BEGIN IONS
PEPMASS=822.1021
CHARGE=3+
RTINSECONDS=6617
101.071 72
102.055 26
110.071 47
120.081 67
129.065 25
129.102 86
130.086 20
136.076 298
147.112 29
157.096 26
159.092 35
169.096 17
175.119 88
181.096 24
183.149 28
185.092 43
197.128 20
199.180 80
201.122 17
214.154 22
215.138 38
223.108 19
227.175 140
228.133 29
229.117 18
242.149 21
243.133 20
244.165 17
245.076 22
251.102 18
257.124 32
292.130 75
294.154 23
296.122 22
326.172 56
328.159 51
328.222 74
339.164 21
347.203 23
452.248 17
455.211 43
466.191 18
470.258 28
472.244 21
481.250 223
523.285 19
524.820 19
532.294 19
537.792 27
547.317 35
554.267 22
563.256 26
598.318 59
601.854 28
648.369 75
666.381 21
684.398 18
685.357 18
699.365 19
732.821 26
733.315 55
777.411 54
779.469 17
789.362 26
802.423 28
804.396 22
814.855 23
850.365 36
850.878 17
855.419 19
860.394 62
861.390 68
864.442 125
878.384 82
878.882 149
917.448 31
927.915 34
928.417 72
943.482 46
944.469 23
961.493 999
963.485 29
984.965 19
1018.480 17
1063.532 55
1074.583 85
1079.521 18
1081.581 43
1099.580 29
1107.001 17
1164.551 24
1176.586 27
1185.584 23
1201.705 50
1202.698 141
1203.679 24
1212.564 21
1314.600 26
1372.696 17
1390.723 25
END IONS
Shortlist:
* ILTPASTLQSSYQIPSETSITAR (prob. 99%)
Mods: none | Molecular formula: C107H178N28O38 | Precursor error: -0.5 ppm | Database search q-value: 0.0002 | Precursor neutral mass: 2463.284 Da | Order taken from the database: P4-T7, L8-Q13, S19-I20, T21-A22
Peaks accounted for: y1 +R (175.119), y3 +TA (347.203), y5 +SI (547.317), y6 +T (648.369), y7 +E (777.411), y8 +S (864.442), y9 +P (961.493), y9 2+ (481.250), y10 +I (1074.583), y10 2+ (537.792), b2 +IL (227.175), b3 +T (328.222), b7 (684.398), b13 (1390.723), y9-H2O (943.482), y9-NH3 (944.469), y9-H2O 2+ (472.244), b7-H2O (666.381), b8-H2O (779.469), b11-H2O (1081.581), b13-H2O (1372.696), a2 (199.180), int. PS-CO (157.096), int. PA (169.096), int. PS (185.092), int. LT-H2O (197.128), int. SI (201.122), int. LQ-CO (214.154), int. LT (215.138), int. SY-CO (223.108), int. LQ (242.149), int. SY (251.102), int. YQ (292.130), int. QSSY (466.191), int. PASTL (470.258), int. PASTLQ (598.318), imm. Q (101.071), imm. E (102.055), imm. Y (136.076)

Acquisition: The material is from Mus musculus. Conditions of this sample: genotype: wild type; material: intestine; extract: integral membrane fraction (carbonate-extracted); time: adult. Digest: trypsin.